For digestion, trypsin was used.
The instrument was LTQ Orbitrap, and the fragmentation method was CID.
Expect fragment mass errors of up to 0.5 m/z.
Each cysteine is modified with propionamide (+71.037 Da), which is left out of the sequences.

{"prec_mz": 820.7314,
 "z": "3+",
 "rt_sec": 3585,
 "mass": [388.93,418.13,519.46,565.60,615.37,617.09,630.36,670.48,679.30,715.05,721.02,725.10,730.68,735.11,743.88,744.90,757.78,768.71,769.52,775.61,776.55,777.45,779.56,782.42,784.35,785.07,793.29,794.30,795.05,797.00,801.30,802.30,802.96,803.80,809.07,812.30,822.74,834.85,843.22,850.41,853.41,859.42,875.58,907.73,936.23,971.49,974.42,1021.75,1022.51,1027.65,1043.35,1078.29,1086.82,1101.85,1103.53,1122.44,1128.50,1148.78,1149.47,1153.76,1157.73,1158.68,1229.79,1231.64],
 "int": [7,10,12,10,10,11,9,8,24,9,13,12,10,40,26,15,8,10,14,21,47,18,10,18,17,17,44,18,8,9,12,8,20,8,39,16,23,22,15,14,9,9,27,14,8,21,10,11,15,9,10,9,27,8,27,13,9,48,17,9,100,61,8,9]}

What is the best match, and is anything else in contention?
EENKLEQEQTQEVVQETEAAK
ID confidence: 0.99

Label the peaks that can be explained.
- 519.46: y5
- 776.55: y7
- 388.93: y7^2
- 875.58: y8
- 974.42: y9
- 1103.53: y10
- 1231.64: y11
- 859.42: y15^2
- 1101.85: y19^2
- 1128.50: b9
- 1229.79: b10
- 615.37: b10^2
- 743.88: b12^2
- 793.29: b13^2
- 843.22: b14^2
- 1086.82: b18^2
- 1122.44: b19^2
- 1157.73: b20^2
- 853.41: b7-H2O
- 1148.78: b20-H2O^2
- 735.11: y19^3 or b12-H2O^2
- 971.49: b16^2 or y17-H2O^2
- 777.45: y7 isotope

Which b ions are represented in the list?
b9, b10, b12, b13, b14, b18, b19 and b20.